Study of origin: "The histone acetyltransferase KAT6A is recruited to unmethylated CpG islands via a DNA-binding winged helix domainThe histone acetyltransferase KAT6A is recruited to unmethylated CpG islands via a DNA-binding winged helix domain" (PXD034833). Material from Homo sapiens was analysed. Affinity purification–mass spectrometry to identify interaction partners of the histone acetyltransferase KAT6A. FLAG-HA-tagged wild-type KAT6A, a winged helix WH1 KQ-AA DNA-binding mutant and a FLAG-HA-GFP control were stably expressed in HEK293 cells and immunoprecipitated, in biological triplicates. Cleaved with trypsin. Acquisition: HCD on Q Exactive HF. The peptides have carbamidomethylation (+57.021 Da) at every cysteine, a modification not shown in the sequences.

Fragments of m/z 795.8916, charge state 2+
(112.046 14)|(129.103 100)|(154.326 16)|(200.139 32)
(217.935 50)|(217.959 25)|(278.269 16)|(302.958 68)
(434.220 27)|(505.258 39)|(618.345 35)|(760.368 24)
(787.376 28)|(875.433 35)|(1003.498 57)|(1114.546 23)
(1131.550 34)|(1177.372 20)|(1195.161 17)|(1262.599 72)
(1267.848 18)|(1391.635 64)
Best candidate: AKEMQQQELAQMR - very strong
Theoretical neutral mass: 1589.7654 Da; Matched intensity: 58%; Cleavages seen: 9 of 12; Protein: Transcription initiation factor TFIID subunit 4 (TAF4, O00268); Location: 988-1000; Organism: Homo sapiens
Peak labels: 434.220 -> y3, 505.258 -> y4, 618.345 -> y5, 875.433 -> y7, 1003.498 -> y8, 1131.550 -> y9, 1262.599 -> y10, 1391.635 -> y11, 760.368 -> y12++, 200.139 -> b2, 1114.546 -> y9-NH3, 787.376 -> precursor-NH3++